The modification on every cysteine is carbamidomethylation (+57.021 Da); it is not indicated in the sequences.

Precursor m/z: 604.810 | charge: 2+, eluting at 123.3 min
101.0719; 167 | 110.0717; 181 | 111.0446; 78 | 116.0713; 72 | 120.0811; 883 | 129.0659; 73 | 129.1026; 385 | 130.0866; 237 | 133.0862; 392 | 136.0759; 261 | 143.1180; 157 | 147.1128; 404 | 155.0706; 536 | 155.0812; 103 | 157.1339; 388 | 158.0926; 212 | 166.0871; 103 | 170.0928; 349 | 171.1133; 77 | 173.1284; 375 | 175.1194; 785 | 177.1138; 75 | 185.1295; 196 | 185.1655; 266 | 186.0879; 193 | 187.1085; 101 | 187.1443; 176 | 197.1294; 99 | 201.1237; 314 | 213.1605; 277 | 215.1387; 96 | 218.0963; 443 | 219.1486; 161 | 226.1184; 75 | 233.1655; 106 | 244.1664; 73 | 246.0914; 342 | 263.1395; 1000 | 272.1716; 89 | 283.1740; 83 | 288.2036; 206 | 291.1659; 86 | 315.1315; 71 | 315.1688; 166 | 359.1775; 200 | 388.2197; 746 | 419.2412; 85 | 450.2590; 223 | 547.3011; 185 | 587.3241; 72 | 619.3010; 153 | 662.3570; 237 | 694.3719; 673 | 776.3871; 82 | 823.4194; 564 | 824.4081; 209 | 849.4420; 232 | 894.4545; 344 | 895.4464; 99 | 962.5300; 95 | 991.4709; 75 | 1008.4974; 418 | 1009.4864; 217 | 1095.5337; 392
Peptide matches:
  LSNAEFQMLR [0.99]
Elemental formula: C52H85N15O16S
Monoisotopic mass: 1207.6019 Da
Matched intensity: 36%
Backbone bonds with an ion: 9 of 9
From protein: Carbamoyl-phosphate synthase [ammonia], mitochondrial (CPS1, P31327)
Location: 672-681
Protein's organism: Homo sapiens
Precursor neutral mass: 1207.605 Da
Residues whose order the peaks leave open: none
Fragment assignments: 101.0719 (immonium Q) | 120.0811 (immonium F) | 158.0926 (y(1)-NH3) | 173.1284 (a(2)) | 175.1194 (y(1)) | 201.1237 (b(2)) | 288.2036 (y(2)) | 315.1315 (NAE internal) | 315.1688 (b(3)) | 419.2412 (y(3)) | 547.3011 (y(4)) | 694.3719 (y(5)) | 823.4194 (y(6)) | 894.4545 (y(7)) | 991.4709 (y(8)-NH3) | 1008.4974 (y(8)) | 1095.5337 (y(9))

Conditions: Organism: Homo sapiens. Experimental condition: method: Q Exactive, LC-MS/MS. Fragmented using HCD.